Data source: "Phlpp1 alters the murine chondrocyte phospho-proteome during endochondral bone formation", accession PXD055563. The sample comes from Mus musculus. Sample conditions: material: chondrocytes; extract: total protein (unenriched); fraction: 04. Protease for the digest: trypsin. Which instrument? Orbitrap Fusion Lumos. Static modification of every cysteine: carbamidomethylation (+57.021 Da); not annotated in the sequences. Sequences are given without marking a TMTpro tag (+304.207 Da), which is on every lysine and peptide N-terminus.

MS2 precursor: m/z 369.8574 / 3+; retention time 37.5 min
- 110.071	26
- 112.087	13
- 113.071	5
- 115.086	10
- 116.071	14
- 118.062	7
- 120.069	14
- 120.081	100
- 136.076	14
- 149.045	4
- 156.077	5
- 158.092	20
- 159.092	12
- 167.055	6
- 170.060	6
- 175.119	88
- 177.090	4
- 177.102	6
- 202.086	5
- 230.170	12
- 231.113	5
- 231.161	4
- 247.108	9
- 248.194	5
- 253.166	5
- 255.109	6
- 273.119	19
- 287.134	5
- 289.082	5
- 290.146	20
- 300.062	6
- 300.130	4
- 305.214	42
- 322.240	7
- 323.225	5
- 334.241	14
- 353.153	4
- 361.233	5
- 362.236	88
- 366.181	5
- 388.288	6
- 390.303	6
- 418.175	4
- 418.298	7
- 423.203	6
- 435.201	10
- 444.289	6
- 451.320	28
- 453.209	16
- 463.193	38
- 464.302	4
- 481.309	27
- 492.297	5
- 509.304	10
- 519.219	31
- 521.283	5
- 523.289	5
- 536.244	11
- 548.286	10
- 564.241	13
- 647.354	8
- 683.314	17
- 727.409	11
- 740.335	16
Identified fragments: no ion series assigned
Assignment: no reliable match